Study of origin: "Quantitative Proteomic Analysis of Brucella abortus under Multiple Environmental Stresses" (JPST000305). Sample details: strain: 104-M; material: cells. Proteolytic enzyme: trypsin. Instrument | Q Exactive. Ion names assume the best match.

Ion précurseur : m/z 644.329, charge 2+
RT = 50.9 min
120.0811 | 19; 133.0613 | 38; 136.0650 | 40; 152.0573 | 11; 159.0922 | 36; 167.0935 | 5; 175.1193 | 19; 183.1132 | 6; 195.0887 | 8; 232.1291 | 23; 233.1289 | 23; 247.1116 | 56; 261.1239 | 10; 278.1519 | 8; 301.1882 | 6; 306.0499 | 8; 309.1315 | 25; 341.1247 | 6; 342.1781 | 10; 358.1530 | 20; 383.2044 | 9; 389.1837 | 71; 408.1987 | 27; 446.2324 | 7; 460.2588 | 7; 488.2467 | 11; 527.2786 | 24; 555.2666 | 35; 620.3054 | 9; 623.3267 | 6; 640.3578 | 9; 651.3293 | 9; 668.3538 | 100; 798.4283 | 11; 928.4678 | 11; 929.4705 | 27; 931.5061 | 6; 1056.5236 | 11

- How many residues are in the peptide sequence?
  It contains 11 residues.

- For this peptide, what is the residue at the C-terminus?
  Asparagine, symbol N.

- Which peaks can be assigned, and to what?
  668.35 -> b6, 389.18 -> int(PYQ), 133.06 -> y1, 555.27 -> b5, 408.20 -> b4, 309.13 -> b3, 233.13 -> int(PY-28), 232.13 -> y2, 120.08 -> imm F, 928.47 -> b8, 488.25 -> int(PYQV), 1056.52 -> b9, 261.12 -> int(PY), 342.18 -> y3-18, 620.31 -> y5, 383.20 -> b7(2+), 640.36 -> a6, 651.33 -> b6-17, 195.09 -> b2, 167.09 -> a2

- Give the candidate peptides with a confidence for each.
  1. GHNVFIPYQVN	0.99